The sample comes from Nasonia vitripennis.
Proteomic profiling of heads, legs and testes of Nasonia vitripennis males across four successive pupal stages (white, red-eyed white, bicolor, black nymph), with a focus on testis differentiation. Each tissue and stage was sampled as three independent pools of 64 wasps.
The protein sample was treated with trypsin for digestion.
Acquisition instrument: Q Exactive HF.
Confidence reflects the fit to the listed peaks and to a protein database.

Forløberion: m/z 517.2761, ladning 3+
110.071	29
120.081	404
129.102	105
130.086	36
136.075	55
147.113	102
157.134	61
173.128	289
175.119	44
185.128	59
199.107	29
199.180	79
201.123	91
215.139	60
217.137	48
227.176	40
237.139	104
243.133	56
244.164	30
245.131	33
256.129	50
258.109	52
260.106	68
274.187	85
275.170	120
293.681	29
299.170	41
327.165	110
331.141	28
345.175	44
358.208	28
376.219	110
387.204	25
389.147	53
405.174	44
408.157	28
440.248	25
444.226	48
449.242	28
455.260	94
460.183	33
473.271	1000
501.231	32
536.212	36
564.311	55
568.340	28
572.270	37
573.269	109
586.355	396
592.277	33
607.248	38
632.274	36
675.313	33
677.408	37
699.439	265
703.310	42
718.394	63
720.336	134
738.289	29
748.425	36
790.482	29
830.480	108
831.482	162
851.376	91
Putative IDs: {"LAMQEFMILPTGAK": "99%"}
Calculated monoisotopic mass: 1548.8044 Da
Backbone bonds with an ion: 10 of 13
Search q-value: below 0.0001
Observed mass: 1548.806 Da
Peak labels:
110.071	29 ?
120.081	404 imm(F)
129.102	105 y1-H2O
130.086	36 y1-NH3
136.075	55 ?
147.113	102 y1
157.134	61 a2
173.128	289 ?
175.119	44 ?
185.128	59 b2
199.107	29 int(PT)
199.180	79 int(IL-CO)
201.123	91 y2-NH3
215.139	60 ?
217.137	48 int(MI-CO)
227.176	40 int(IL)
237.139	104 y5++
243.133	56 ?
244.164	30 ?
245.131	33 int(MI)
256.129	50 int(PTG)
258.109	52 int(QE)
260.106	68 int(MQ)
274.187	85 ?
275.170	120 y3
293.681	29 y6++
299.170	41 ?
327.165	110 int(PTGA)
331.141	28 int(AMQ)
345.175	44 ?
358.208	28 y4-H2O
376.219	110 y4
387.204	25 ?
389.147	53 int(MQE)
405.174	44 int(QEF)
408.157	28 int(EFM)
440.248	25 ?
444.226	48 b4
449.242	28 ?
455.260	94 y5-H2O
460.183	33 int(AMQE)
473.271	1000 y5
501.231	32 ?
536.212	36 int(MQEF)
564.311	55 ?
568.340	28 y6-H2O
572.270	37 ?
573.269	109 b5
586.355	396 y6
592.277	33 ?
607.248	38 ?
632.274	36 ?
675.313	33 ?
677.408	37 ?
699.439	265 y7
703.310	42 b6-NH3
718.394	63 ?
720.336	134 b6
738.289	29 ?
748.425	36 ?
790.482	29 ?
830.480	108 y8
831.482	162 ?
851.376	91 b7